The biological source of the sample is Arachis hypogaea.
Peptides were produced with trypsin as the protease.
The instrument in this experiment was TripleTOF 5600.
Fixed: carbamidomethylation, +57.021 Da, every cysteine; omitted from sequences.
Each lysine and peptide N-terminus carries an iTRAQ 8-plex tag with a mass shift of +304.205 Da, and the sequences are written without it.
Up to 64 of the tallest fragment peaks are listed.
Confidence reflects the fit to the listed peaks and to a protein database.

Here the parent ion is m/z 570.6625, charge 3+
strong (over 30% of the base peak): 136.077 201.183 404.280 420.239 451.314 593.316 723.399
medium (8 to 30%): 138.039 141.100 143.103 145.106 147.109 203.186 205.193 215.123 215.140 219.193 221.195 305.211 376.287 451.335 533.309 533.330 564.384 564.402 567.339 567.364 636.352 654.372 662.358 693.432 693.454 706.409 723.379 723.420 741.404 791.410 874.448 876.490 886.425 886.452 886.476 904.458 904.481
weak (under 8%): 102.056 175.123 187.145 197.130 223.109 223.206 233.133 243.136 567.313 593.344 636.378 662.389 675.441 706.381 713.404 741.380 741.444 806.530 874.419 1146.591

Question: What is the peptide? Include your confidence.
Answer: VYSSYLELK
Est. probability: 99%

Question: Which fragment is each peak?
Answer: b1 404.280; immonium Y 136.077; y1 451.314; b4-H2O 723.399; y2 564.402; cleaved tag 305.211; b4 741.404; b2 567.339; b5 904.481; b5-H2O 886.452; b3 654.372; a1 376.287; y3 693.454; b3-H2O 636.378; y4 806.530; y3-H2O 675.441; b7 1146.591